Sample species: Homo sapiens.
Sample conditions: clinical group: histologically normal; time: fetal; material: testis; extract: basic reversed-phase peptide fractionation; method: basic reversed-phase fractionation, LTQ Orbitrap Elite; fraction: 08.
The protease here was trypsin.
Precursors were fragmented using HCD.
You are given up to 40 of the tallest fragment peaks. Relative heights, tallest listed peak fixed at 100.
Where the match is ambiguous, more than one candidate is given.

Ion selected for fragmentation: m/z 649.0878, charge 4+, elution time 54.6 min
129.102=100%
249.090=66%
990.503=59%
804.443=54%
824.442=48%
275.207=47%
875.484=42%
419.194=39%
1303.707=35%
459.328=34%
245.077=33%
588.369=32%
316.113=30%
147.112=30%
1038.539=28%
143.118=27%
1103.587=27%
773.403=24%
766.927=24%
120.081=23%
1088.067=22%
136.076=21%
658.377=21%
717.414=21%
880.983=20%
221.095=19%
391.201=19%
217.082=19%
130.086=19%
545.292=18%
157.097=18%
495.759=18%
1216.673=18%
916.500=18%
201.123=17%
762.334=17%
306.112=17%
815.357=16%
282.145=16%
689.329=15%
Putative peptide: M[Oxidation]TGLVDEAIDTKSLLDASEEAIKK
Assignment confidence: 0.99
Modifications: oxidation on M1; Formula: C110H189N27O42S; Theoretical neutral mass: 2592.3204 Da; Intensity explained: 86%; Bonds covered: 19 of 23; From protein: Vinculin (VCL, P18206)
Annotated peaks: y1 147.11; y2 275.21; y4 459.33; y5 588.37; y6 717.41; y7 804.44; y8 875.48; y9 990.50; y9++ 495.76; y10 1103.59; y11 1216.67; y12 1303.71; y14++ 766.93; y15++ 824.44; y16++ 880.98; y17++ 916.50; y19++ 1038.54; y20++ 1088.07; b2 249.09; b3 306.11; b4 419.19; b7 762.33; b13++ 689.33; y1-H2O 129.10; y1-NH3 130.09; b8-H2O 815.36; a2 221.10; a4 391.20; internal SL 201.12; internal DT 217.08; internal DE 245.08; internal DEA 316.11